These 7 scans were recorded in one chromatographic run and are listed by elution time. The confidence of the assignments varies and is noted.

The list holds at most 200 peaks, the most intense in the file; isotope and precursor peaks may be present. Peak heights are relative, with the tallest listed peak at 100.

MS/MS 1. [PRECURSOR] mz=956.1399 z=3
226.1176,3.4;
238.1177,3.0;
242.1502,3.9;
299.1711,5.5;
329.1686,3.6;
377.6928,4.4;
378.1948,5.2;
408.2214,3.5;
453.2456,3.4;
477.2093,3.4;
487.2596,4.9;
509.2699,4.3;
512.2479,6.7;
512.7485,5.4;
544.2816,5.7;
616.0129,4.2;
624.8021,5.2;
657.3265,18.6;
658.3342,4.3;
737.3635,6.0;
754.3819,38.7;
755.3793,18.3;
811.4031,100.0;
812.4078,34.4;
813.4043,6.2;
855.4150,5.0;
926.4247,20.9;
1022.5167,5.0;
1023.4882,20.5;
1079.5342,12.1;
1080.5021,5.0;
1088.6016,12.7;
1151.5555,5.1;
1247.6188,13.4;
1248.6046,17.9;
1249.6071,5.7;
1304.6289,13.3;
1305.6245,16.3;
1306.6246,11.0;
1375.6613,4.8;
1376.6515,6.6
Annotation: 487.26: y5 | 544.28: y6 +G | 657.33: y7 +P(ox) | 329.17: y7++ | 754.38: y8 +P | 377.69: y8++ | 811.40: y9 +G | 1248.60: b14 | 624.80: b14++ | 1376.65: b16 +AG | 737.36: y17-NH3++ | 242.15: internal-GLA | 658.33: y7 isotope | 755.38: y8 isotope | 812.41: y9 isotope | 813.40: y9 2nd isotope | 1249.61: b14 isotope
Suggested sequence: GDAGAP(ox)GERGPPGLAGAPGLRGGAGPP(ox)GPEGGK (confidence 15%); or GDAGAPGERGPP(ox)GLAGAPGLRGGAGPP(ox)GPEGGK (confidence 15%); or something unlisted (confidence 70%)
Too few site-determining ions to place the modification firmly.
Observed mass: 2865.398 Da

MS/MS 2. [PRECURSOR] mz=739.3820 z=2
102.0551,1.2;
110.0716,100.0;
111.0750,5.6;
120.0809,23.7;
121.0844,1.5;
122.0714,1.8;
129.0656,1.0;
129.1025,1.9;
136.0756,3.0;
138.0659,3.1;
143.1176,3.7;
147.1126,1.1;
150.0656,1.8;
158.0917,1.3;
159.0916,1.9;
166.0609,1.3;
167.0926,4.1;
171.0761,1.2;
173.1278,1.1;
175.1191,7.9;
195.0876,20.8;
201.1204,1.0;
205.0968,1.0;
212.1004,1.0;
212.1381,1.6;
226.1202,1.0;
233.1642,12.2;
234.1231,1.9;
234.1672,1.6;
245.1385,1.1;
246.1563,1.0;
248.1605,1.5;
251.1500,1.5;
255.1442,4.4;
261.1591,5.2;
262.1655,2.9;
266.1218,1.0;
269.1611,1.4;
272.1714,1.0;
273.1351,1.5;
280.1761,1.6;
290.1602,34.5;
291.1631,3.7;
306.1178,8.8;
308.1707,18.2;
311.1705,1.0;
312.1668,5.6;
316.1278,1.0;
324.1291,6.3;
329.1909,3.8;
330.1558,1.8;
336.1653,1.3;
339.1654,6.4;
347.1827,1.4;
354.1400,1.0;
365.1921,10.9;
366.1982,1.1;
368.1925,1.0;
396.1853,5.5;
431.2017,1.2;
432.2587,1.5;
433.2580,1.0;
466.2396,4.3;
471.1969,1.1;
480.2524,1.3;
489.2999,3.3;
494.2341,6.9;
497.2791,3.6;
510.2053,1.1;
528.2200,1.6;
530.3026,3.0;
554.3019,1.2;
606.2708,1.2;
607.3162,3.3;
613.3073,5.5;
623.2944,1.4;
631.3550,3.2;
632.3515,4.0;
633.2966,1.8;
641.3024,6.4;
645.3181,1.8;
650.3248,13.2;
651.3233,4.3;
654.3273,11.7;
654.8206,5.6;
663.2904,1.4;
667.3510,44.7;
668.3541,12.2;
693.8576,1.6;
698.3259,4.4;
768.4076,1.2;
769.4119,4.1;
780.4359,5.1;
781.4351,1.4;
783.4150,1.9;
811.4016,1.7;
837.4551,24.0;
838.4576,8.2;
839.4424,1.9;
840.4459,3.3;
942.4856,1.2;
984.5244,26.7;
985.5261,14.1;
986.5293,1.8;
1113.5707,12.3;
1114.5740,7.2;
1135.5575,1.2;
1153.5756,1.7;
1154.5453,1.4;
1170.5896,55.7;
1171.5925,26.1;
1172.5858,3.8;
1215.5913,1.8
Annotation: 175.12: y1 +R | 272.17: y2 +P | 329.19: y3 +G | 497.28: y5 +PA | 554.30: y6 +G | 667.35: y7 +P(ox) | 780.44: y8 +L | 837.46: y9 +G | 984.52: y10 +F | 1113.57: y11 +E | 1170.59: y12 +G | 654.33: y13++ +H | 308.17: b3 +GLH | 365.19: b4 +G | 494.23: b5 +E | 641.30: b6 +F | 698.33: b7 +G | 811.40: b8 +L | 158.09: y1-NH3 | 255.14: y2-NH3 | 312.17: y3-NH3 | 480.25: y5-NH3 | 650.32: y7-NH3 | 645.32: y13-H2O++ | 290.16: b3-H2O | 347.18: b4-H2O | 623.29: b6-H2O | 143.12: a2 | 280.18: a3 | 466.24: a5 | 613.31: a6 | 783.42: a8 | 129.07: internal-AG | 167.09: internal-HG-CO | 171.08: internal-P(ox)G | 195.09: internal-HG | 205.10: internal-FG | 226.12: internal-GPA | 251.15: internal-LH | 306.12: internal-HGE-H2O | 324.13: internal-HGE | 339.17: internal-P(ox)GPA | 396.19: internal-P(ox)GPAG | 471.20: internal-HGEF | 102.06: Imm-E | 110.07: Imm-H | 120.08: Imm-F | 111.08: Imm-H isotope | 121.08: Imm-F isotope | 291.16: b3-H2O isotope | 366.20: b4 isotope | 651.32: y7-NH3 isotope | 668.35: y7 isotope | 781.44: y8 isotope | 838.46: y9 isotope | 985.53: y10 isotope | 986.53: y10 2nd isotope | 1114.57: y11 isotope | 1171.59: y12 isotope | 1172.59: y12 2nd isotope
Suggested sequence: GLHGEFGLP(ox)GPAGPR (confidence 90%)
Modified residues: oxidation on P9
Protein: Collagen alpha-2(I) chain (COL1A2, P08123)
Observed mass: 1476.749 Da

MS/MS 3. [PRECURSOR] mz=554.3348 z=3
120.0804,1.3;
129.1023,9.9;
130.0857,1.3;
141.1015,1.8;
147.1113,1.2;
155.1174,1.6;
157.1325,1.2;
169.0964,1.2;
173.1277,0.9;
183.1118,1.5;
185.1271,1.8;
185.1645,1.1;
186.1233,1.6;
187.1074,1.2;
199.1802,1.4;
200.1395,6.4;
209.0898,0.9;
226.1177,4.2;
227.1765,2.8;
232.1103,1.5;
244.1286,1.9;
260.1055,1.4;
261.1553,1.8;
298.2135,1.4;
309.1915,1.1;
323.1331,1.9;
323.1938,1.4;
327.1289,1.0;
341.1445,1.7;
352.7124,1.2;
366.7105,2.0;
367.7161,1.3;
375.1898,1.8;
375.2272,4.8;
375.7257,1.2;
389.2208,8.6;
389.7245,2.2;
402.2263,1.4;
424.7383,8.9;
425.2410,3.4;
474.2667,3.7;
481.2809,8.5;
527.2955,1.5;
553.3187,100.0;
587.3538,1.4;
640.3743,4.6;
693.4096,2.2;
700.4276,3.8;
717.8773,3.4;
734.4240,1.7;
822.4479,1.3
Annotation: 147.11: y1 +K | 261.16: y2 +N | 474.27: y4 +VN | 587.35: y5 +L | 700.43: y6 +I | 527.30: b4 | 640.37: b5 +L | 389.22: b6++ +H | 424.74: b7++ +A | 481.28: b8++ +L | 129.10: y1-H2O | 130.09: y1-NH3 | 244.13: y2-NH3 | 200.14: a2 | 157.13: internal-AL-CO | 185.13: internal-AL | 199.18: internal-LI-CO | 227.18: internal-LI | 298.21: internal-ALI | 389.72: b6++ isotope | 425.24: b7++ isotope
Suggested sequence: NLK(cam)NLHALILVNNK (confidence 55%); or (cam)-NLKNLHALILVNNK (confidence 20%); or something unlisted (confidence 25%)
Too few site-determining ions to place the modification firmly.
Observed mass: 1659.983 Da

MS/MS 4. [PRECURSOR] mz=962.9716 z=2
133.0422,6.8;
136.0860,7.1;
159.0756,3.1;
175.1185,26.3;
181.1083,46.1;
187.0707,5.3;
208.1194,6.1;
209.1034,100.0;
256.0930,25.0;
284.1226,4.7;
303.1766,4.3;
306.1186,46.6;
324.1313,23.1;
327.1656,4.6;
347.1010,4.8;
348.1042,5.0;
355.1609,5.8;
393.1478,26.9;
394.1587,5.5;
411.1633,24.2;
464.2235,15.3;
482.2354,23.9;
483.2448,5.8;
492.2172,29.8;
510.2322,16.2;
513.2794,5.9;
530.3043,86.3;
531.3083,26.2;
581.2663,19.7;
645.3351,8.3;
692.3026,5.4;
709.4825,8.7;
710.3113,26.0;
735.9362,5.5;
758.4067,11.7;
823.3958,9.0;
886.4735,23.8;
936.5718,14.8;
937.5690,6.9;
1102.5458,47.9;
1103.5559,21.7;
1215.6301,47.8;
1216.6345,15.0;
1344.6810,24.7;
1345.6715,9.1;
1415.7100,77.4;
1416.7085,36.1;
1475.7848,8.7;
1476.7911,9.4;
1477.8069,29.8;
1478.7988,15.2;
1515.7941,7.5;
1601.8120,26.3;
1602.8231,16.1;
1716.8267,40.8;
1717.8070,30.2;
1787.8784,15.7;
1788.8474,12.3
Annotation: 175.12: y1 +R | 303.18: y2 +Q | 1102.55: y9 | 1215.63: y10 +L | 1344.68: y11 +E | 1415.71: y12 +A | 1601.81: y14 +SV | 1716.83: y15 +D | 1787.88: y16 +A | 209.10: b2 +HA | 324.13: b3 +D | 411.16: b4 +S | 510.23: b5 +V | 581.27: b6 +A | 710.31: b7 +E | 823.40: b8 +L | 306.12: b3-H2O | 393.15: b4-H2O | 492.22: b5-H2O | 692.30: b7-H2O | 181.11: a2 | 482.24: a5 | 159.08: internal-AD-CO | 187.07: internal-AD | 1103.56: y9 isotope | 1216.63: y10 isotope | 1416.71: y12 isotope | 1602.82: y14 isotope
Suggested sequence: HADSVAELGE(cam)QIDSLQR (confidence 45%); or HADSVAELGEQID(cam)SLQR (confidence 20%); or something unlisted (confidence 35%)
Too few site-determining ions to place the modification firmly.
Observed mass: 1923.929 Da

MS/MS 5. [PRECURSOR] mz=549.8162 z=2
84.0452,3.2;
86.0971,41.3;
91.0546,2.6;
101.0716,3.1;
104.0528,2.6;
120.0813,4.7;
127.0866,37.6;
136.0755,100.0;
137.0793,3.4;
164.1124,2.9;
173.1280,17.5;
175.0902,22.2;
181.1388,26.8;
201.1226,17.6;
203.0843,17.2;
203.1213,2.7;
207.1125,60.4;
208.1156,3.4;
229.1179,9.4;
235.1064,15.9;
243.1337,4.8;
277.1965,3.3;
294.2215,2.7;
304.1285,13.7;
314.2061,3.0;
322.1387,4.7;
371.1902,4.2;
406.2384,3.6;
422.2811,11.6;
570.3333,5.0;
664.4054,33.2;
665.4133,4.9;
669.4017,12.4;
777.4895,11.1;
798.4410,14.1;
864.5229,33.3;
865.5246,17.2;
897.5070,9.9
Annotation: 181.14: y1 +R(+6) | 294.22: y2 +L | 777.49: y6 | 864.52: y7 +S | 235.11: b2 +FS | 322.14: b3 +S | 164.11: y1-NH3 | 277.20: y2-NH3 | 304.13: b3-H2O | 207.11: a2 | 371.19: internal-QEL | 84.05: Imm-E-H2O | 86.10: Imm-L/I | 101.07: Imm-Q | 120.08: Imm-F | 208.12: a2 isotope | 865.52: y7 isotope
Suggested sequence: FSSQELILR(+6) (confidence 99%)
Modified residues: a heavy SILAC label on R9
Protein: Protein-glutamine gamma-glutamyltransferase E (TGM3, Q08188)
Observed mass: 1097.618 Da

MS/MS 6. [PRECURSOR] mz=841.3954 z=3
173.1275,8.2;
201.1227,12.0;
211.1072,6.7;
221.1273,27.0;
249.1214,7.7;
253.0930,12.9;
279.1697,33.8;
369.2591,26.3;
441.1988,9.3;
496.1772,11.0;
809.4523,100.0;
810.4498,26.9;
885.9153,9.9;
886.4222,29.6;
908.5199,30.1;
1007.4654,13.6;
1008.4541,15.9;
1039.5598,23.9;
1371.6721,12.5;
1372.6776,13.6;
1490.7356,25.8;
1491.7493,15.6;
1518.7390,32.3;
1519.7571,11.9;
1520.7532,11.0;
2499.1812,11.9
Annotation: 279.17: y2 +FL | 369.26: b3 +LVR | 809.45: b7 | 908.52: b8 +V | 1039.56: b9 +M | 1371.67: b12 +C(cam)TA | 1518.74: b13 +F | 885.92: b15++ +HD | 1007.47: b17++ +NE | 221.13: internal-TF-CO | 249.12: internal-TF | 253.09: internal-HD | 441.20: internal-PEVD | 496.18: internal-HDNE | 810.45: b7 isotope | 1372.68: b12 isotope
Suggested sequence: LVRPEVDVMC(cam)TAFHDNEETFL (confidence 90%)
Modified residues: carbamidomethylation on C10
Protein: Albumin (ALB, P02768)
Observed mass: 2521.164 Da

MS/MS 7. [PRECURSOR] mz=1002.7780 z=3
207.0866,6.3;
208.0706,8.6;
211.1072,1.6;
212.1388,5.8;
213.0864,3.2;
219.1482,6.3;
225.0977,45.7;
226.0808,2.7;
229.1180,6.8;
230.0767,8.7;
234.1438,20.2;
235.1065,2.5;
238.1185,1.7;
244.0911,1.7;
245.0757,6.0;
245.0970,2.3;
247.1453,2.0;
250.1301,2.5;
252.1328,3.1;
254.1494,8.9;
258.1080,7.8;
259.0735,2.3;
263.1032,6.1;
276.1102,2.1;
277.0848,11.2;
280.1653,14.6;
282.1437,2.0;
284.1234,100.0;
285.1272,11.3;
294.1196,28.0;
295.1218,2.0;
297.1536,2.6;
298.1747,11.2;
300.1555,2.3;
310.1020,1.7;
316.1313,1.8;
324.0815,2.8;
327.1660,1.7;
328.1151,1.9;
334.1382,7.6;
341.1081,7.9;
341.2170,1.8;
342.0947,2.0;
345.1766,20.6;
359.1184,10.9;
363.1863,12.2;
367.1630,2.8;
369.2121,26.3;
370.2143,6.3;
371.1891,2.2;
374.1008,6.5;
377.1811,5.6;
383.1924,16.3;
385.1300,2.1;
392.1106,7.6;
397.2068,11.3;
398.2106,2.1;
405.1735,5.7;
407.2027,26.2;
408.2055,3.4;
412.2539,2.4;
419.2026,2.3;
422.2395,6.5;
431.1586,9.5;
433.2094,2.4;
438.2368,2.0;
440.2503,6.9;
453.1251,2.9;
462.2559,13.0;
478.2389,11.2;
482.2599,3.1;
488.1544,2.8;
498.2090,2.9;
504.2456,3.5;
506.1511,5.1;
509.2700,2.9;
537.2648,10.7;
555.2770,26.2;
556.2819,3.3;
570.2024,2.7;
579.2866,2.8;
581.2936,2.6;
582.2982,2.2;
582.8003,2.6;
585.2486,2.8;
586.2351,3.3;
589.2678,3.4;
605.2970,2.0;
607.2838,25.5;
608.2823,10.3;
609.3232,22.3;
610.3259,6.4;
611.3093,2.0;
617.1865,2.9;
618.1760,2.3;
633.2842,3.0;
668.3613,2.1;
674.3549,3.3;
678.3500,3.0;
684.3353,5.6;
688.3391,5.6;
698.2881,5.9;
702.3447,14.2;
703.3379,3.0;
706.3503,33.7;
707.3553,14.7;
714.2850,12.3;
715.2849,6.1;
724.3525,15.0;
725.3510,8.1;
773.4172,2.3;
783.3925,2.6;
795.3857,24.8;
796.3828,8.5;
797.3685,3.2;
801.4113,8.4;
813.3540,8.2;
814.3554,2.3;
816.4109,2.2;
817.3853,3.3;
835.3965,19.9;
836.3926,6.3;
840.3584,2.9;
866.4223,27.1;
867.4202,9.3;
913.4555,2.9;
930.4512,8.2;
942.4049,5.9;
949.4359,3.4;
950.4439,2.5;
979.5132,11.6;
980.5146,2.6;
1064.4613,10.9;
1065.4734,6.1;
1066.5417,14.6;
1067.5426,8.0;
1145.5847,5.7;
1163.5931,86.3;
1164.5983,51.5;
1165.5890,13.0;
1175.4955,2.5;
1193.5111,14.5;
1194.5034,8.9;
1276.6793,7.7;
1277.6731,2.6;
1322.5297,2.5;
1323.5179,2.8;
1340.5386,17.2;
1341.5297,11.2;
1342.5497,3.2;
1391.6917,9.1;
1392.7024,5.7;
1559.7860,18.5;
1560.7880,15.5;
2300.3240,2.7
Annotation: -
Suggested sequence: unidentified
Observed mass: 3005.312 Da

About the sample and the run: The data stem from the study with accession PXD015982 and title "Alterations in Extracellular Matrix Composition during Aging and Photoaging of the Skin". Sample origin: Homo sapiens. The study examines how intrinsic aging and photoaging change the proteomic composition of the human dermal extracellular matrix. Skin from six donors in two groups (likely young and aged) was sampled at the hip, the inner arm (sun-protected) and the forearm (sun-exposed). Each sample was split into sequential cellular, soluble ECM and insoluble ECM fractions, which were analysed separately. Cryo-milled skin was extracted step-wise into a cellular fraction (NaCl/CHAPS), a soluble ECM fraction (chaotrope) and an insoluble ECM fraction (CNBr digest). Each fraction was digested by FASP with trypsin and analysed by nanoLC C18 120-min gradient on an LTQ Orbitrap Velos with top-20 CID. Protease: trypsin. Data were collected on LTQ Orbitrap Velos.